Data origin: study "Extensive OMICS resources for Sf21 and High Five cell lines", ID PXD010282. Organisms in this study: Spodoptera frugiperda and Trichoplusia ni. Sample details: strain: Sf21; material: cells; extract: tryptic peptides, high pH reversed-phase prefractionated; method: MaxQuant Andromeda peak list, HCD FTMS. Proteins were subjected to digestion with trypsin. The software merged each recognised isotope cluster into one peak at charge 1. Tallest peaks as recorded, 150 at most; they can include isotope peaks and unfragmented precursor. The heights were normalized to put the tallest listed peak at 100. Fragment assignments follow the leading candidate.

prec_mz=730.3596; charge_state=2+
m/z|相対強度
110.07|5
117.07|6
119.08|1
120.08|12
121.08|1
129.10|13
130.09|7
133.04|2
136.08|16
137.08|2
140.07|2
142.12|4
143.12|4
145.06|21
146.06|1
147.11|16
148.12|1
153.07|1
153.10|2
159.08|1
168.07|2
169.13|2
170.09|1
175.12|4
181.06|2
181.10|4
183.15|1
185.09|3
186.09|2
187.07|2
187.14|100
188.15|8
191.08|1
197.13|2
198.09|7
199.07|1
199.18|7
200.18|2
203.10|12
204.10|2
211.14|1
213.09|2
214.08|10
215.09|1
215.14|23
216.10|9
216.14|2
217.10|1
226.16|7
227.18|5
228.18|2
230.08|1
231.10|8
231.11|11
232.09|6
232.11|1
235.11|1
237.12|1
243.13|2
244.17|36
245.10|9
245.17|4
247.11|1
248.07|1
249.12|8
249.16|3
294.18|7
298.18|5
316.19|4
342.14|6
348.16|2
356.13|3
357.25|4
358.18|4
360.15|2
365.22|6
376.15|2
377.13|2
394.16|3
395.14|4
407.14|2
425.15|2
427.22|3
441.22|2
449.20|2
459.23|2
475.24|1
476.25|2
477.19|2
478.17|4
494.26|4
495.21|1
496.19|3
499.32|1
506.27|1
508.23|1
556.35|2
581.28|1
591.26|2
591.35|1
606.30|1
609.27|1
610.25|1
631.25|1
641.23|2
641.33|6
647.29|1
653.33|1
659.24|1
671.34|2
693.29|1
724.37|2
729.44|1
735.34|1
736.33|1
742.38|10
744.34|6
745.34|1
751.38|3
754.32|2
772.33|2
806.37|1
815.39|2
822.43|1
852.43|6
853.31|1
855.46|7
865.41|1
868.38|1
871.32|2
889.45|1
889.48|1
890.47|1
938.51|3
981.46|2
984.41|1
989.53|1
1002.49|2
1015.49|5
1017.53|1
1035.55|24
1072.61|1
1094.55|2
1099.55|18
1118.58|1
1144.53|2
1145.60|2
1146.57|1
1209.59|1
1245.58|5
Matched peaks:
ion	m/z
immonium F	120.08
immonium F 13C	121.08
y1-H2O	129.10
y1-NH3	130.09
immonium C(cam)	133.04
immonium Y	136.08
immonium Y 13C	137.08
y1	147.11
y1 13C	148.12
int. IP-CO	183.15
a2	187.14
a2 13C	188.15
b2-H2O	197.13
int. TE-CO	203.10
int. IP	211.14
int. TE-H2O	213.09
b2	215.14
b2 13C	216.14
y2-H2O	226.16
int. TE	231.10
int. SF	235.11
y2	244.17
y2 13C	245.17
int. C[Carbamidomethyl]S	248.07
b3-H2O	298.18
b3	316.19
y3	357.25
int. TEY-H2O	376.15
int. C[Carbamidomethyl]SF-H2O	377.13
int. TEY	394.16
int. C[Carbamidomethyl]SF	395.14
int. YTC[Carbamidomethyl]-H2O	407.14
int. YTC[Carbamidomethyl]	425.15
b4-H2O	427.22
int. TEYT	495.21
int. TC[Carbamidomethyl]SF	496.19
int. C[Carbamidomethyl]SFI	508.23
y5	591.35
y6	751.38
y7	852.43
y8	1015.49
y9	1144.53
y10	1245.58
Best match: TITEYTC[Carbamidomethyl]SFIPK
Est. probability: 99%
Modifications: carbamidomethylation on C7; Calculated monoisotopic mass: 1458.7065 Da; Precursor mass error: -1.2 ppm; Explained intensity: 49%; Backbone bonds with an ion: 9 of 11; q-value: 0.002; Peptide ends: one end was not made by the enzyme